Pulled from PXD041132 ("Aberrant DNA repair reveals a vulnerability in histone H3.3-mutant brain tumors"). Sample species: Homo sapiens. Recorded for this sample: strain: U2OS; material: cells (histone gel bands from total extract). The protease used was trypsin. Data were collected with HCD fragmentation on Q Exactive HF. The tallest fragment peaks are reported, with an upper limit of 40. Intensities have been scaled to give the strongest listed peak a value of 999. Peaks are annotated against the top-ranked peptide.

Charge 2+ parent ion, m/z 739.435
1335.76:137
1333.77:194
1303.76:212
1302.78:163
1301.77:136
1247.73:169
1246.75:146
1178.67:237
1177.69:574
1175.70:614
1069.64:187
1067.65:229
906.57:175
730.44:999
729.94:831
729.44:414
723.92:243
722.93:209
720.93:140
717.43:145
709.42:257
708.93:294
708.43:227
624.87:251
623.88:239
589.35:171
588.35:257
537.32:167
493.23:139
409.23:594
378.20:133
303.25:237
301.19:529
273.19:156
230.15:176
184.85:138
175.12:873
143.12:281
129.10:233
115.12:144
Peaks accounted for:
175.12	y1 +R
409.23	y3 +PH
537.32	y4 +K
906.57	y8
1069.64	b11
1303.76	b13 +PH
730.44	prec-H2O²⁺
Best hit: KSAPSTGGVK[Dimethyl]KPHR
Estimated confidence: 35%
Observed mass: 1476.855 Da